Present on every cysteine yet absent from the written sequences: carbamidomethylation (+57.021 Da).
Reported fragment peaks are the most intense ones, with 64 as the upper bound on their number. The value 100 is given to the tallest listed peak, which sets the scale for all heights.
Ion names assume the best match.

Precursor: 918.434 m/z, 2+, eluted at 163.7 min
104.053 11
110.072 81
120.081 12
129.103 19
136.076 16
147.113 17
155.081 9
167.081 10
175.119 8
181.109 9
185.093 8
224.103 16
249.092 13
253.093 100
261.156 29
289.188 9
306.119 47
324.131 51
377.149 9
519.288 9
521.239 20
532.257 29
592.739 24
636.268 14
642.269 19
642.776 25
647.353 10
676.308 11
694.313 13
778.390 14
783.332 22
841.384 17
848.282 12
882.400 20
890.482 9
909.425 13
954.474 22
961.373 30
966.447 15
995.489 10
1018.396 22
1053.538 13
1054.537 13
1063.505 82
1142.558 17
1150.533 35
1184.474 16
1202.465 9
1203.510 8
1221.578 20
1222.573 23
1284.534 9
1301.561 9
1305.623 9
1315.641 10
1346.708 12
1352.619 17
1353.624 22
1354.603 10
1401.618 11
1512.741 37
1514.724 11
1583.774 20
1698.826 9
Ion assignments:
* 147.113 = y1
* 261.156 = y2
* 521.239 = y4
* 636.268 = y5
* 783.332 = y6
* 882.400 = y7
* 995.489 = y8
* 1142.558 = y9
* 1512.741 = y13
* 1583.774 = y14
* 253.093 = b2
* 324.131 = b3
* 694.313 = b7
* 841.384 = b8
* 954.474 = b9
* 1053.538 = b10
* 1315.641 = b12
* 129.103 = y1-H2O
* 306.119 = b3-H2O
* 676.308 = b7-H2O
* 909.425 = precursor-H2O(2+)
* 167.081 = internal PS-H2O
* 185.093 = internal PS
* 104.053 = Imm-M
* 110.072 = Imm-H
* 120.081 = Imm-F
* 1054.537 = b10 isotope
Interpretation: HDAPSSVFIVFDMENK
Match probability: 99%
Formula: C82H122N20O26S | Calculated monoisotopic mass: 1834.8560 Da | Intensity explained: 52% | Backbone bonds with an ion: 10 of 15 | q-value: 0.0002 | Protein match: Carboxypeptidase D (CPD, A0A8V1AK78) | Protein positions: 1257-1272 | Taxon: Gallus gallus

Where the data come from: Sample details: organism: Gallus gallus; fraction: high-pH fraction 7. Protease used: trypsin. Measured on Q Exactive (HCD).